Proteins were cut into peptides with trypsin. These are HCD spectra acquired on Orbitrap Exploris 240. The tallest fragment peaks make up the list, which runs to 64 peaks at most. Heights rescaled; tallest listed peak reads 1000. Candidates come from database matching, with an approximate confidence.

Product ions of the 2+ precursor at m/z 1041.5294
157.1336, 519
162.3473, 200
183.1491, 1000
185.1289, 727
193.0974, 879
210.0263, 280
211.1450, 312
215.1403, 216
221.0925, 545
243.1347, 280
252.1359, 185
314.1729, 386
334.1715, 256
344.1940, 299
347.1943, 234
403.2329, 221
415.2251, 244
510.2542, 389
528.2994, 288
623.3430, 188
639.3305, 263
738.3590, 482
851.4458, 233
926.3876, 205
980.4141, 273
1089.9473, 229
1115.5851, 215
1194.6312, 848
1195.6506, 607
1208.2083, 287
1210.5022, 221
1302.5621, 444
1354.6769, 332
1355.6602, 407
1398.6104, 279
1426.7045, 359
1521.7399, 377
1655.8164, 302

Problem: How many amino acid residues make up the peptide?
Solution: 18 residues.

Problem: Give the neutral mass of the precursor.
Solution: The m/z less the proton mass (1.00728), all multiplied by 2, is 2081.044 Da.

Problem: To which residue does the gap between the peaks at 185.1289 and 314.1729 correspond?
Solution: For a gap of 129.0440, the match is glutamate (E), with residue mass 129.0426.

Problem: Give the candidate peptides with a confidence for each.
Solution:
1) ALELTEAC(cam)PFVIDIYAEK	very strong, 99%

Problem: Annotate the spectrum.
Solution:
157.1336,a2
185.1289,b2
314.1729,b3
347.1943,y3
510.2542,y4
528.2994,b5
623.3430,y5
639.3305,b6-H2O
738.3590,y6
851.4458,y7
1194.6312,y10
1354.6769,y11
1655.8164,y14

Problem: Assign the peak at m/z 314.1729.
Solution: m/z 314.1729 = b3; the first 3 residues (ALE), charge 1+.